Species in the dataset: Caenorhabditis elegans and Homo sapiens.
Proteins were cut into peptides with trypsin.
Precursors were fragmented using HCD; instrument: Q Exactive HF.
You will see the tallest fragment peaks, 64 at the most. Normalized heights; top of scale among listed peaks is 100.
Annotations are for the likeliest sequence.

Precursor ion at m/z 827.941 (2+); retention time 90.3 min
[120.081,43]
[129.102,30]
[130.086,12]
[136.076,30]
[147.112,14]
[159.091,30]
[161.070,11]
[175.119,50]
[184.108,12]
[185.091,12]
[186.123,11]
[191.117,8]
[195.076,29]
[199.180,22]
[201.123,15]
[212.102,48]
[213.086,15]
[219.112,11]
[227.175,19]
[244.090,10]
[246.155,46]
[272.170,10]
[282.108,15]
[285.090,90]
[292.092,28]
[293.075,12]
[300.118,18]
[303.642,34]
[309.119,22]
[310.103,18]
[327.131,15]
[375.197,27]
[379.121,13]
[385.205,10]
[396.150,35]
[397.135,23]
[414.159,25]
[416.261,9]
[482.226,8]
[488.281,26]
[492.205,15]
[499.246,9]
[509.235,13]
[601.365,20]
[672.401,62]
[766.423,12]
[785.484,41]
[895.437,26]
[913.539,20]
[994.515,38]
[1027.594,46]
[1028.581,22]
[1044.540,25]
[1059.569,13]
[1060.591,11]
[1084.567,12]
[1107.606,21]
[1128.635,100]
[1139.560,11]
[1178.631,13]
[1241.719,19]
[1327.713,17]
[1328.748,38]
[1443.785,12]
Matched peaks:
| m/z | ion |
|---|---|
| 175.119 | y(1) |
| 184.108 | a(2) |
| 185.091 | internal-PD-CO |
| 195.076 | b(2)-NH3 |
| 199.180 | internal-LL-CO |
| 201.123 | internal-SI |
| 212.102 | b(2) |
| 213.086 | internal-PD |
| 227.175 | internal-LL |
| 246.155 | y(2) |
| 282.108 | internal-PDS-H2O |
| 300.118 | internal-PDS |
| 309.119 | b(3)-H2O |
| 310.103 | b(3)-NH3 |
| 327.131 | b(3) |
| 375.197 | y(3) |
| 396.150 | b(4)-H2O |
| 397.135 | b(4)-NH3 |
| 414.159 | b(4) |
| 488.281 | y(4) |
| 509.235 | b(5)-H2O |
| 601.365 | y(5) |
| 672.401 | y(6) |
| 785.484 | y(7) |
| 913.539 | y(8) |
| 1027.594 | y(9) |
| 1128.635 | y(10) |
| 1241.719 | y(11) |
| 1328.748 | y(12) |
| 1443.785 | y(13) |
Candidate peptides:
- NPDSITNQIALLEAR, almost certain
Modified residues: none
Formula: C70H119N21O25
Monoisotopic mass: 1653.8686 Da
Intensity explained: 56%
Cleavages seen: 13 of 14
Protein match: Structural maintenance of chromosomes protein 4 (SMC4, Q9NTJ3)
Protein positions: 1068-1082
Measured neutral mass: 1653.867 Da
Order not shown by the fragments: N1-P2